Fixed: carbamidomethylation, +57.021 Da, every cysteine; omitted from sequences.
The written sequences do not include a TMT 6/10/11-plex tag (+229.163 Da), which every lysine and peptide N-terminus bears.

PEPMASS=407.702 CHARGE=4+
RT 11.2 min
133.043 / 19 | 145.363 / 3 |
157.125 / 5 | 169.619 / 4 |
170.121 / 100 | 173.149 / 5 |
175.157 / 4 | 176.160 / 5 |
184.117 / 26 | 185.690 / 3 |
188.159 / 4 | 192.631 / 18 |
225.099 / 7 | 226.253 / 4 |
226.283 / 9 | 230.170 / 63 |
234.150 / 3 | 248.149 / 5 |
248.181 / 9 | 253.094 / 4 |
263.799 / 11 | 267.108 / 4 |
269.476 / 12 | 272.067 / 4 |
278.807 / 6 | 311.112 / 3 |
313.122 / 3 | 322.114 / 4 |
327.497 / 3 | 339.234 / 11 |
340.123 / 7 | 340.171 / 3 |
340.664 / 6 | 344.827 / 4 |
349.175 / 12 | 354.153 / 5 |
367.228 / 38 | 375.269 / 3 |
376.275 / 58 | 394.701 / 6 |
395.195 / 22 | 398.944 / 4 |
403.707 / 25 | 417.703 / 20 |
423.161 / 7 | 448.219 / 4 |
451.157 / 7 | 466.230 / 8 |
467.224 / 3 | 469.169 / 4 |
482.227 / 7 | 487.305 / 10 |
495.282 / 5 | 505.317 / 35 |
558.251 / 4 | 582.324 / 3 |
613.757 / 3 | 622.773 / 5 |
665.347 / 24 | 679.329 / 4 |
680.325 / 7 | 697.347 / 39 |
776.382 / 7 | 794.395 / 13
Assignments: 376.28 (y(1)); 505.32 (y(2)); 665.35 (y(3)); 794.40 (y(4)); 466.23 (y(5)++); 367.23 (b(1)); 184.12 (b(1)++); 495.28 (b(2)); 248.15 (b(2)++); 582.32 (b(3)); 697.35 (b(4)); 349.18 (b(4)++); 417.70 (b(5)++); 278.81 (b(5)+++); 482.23 (b(6)++); 487.31 (y(2)-H2O); 776.38 (y(4)-H2O); 558.25 (y(7)-H2O++); 622.77 (y(8)-NH3++); 679.33 (b(4)-H2O); 680.33 (b(4)-NH3); 340.17 (b(4)-H2O++); 340.66 (b(4)-NH3++); 339.23 (a(1)); 225.10 (DH-CO internal); 253.09 (DH internal); 267.11 (HE internal); 322.11 (SDH-H2O internal); 340.12 (SDH internal); 469.17 (SDHE internal); 133.04 (immonium C(cam)); 230.17 (intact tag)
Rank 1: HQSDHECEK
Estimated confidence: very high
Modifications: only the fixed ones | Calculated monoisotopic mass: 1626.7826 Da | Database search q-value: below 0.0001 | Precursor neutral mass: 1626.779 Da | Stretches of unproven order: none

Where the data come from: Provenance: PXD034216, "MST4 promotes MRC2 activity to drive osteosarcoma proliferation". Organism of origin: Homo sapiens. Sample conditions: strain: SaOS-2; material: osteosarcoma cells; tmt mix: MST4 overexpression and empty vector control, three replicates each. The digesting enzyme was trypsin. The instrument in this experiment was Orbitrap Fusion; ions were fragmented by HCD.